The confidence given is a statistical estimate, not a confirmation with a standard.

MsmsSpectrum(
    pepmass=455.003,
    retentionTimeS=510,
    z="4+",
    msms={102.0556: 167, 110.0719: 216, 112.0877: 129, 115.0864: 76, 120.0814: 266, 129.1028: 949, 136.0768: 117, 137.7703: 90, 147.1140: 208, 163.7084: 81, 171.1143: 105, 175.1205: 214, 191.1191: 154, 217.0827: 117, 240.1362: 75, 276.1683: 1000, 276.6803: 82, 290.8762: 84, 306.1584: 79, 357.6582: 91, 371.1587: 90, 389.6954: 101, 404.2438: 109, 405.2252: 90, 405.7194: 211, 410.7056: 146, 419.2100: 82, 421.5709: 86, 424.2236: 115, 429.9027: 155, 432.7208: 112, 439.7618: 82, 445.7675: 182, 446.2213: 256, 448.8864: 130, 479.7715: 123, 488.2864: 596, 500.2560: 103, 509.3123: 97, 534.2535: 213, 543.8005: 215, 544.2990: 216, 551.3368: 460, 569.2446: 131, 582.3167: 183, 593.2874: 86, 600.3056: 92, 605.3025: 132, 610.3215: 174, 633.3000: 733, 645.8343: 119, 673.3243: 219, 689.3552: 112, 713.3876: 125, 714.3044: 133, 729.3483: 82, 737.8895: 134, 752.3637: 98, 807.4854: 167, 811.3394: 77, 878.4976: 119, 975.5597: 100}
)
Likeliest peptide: IKTPSADEPAFQKEKK
Certainty: firm
Mods: none | Formula: C81H133N21O26 | Bonds covered: 10 of 15 | Source protein: succinate dehydrogenase (DEACI_2530, A0A8S0X5Q6) | Position in protein: 412-427 | Measured neutral mass: 1815.983 Da
Assignments:
102.0556	imm(E)
120.0814	imm(F)
129.1028	y1-H2O
147.1140	y1
371.1587	internal PSAD
404.2438	y3
439.7618	y7++
479.7715	y8-NH3++
488.2864	y8++
509.3123	b5-H2O
543.8005	y9-H2O++
544.2990	y9-NH3++
610.3215	y10++
645.8343	y11++
689.3552	y12++
713.3876	b7
737.8895	y13++
807.4854	y6
878.4976	y7
975.5597	y8

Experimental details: Taxon: Acididesulfobacillus acetoxydans. Experimental condition: strain: DSM 29876; material: cells; medium: anoxic basal medium with glycerol and yeast extract; time: mid-exponential phase; treatment: nitrate as electron acceptor (20 mM nitrate). Digested with trypsin. Instrument: Orbitrap Exploris 480 (fragmentation by HCD).